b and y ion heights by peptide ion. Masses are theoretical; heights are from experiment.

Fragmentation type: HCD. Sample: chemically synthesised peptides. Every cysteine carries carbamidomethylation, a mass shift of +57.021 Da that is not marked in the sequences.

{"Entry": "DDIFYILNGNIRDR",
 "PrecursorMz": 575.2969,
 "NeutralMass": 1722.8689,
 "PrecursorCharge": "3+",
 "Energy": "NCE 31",
 "moz": [175.12, 231.06, 290.15, 344.15, 365.70, 422.72, 479.26, 491.21, 535.81, 617.34, 690.87, 747.41, 844.44],
 "i": [12, 14, 1, 17, 1, 6, 17, 3, 32, 74, 100, 12, 1],
 "assignment": ["y1", "b2", "y2", "b3", "y6++", "y7++", "y8++", "b4", "y9++", "y10++", "y11++", "y12++", "y7"]}

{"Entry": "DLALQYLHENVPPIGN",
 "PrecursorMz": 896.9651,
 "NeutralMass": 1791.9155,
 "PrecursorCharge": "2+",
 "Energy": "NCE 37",
 "moz": [133.06, 190.08, 229.12, 300.16, 303.17, 400.22, 413.24, 497.27, 541.30, 542.28, 596.34, 599.30, 648.83, 704.36, 817.45, 839.43, 954.50, 1083.55, 1197.59, 1296.66],
 "i": [5, 4, 19, 24, 3, 26, 8, 100, 6, 2, 1, 1, 1, 10, 4, 1, 8, 11, 18, 9],
 "assignment": ["y1", "y2", "b2", "b3", "y3", "y4", "b4", "y5", "b5", "b9++", "y6", "b10++", "b11++", "b6", "b7", "y8", "b8", "b9", "b10", "b11"]}

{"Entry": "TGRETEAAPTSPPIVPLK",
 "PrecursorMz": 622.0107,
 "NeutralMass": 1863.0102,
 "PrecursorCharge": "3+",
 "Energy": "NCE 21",
 "moz": [147.11, 333.73, 337.66, 357.25, 373.18, 382.26, 408.70, 425.77, 456.32, 457.22, 507.75, 524.82, 545.27, 551.26, 560.34, 599.79, 648.31, 666.45, 674.31, 704.86, 745.35, 754.39, 763.51, 816.38, 850.54, 951.59, 1014.49, 1048.64, 1101.52],
 "i": [1, 1, 1, 13, 7, 25, 18, 7, 2, 7, 9, 100, 1, 8, 4, 1, 1, 9, 3, 2, 12, 7, 36, 86, 14, 8, 4, 21, 9],
 "assignment": ["y1", "y6++", "b6++", "y3", "b7++", "y7++", "b8++", "y8++", "y4", "b9++", "b10++", "y10++", "b5", "b11++", "y11++", "b12++", "b13++", "y6", "b6", "b14++", "b7", "b15++", "y7", "b8", "y8", "y9", "b10", "y10", "b11"]}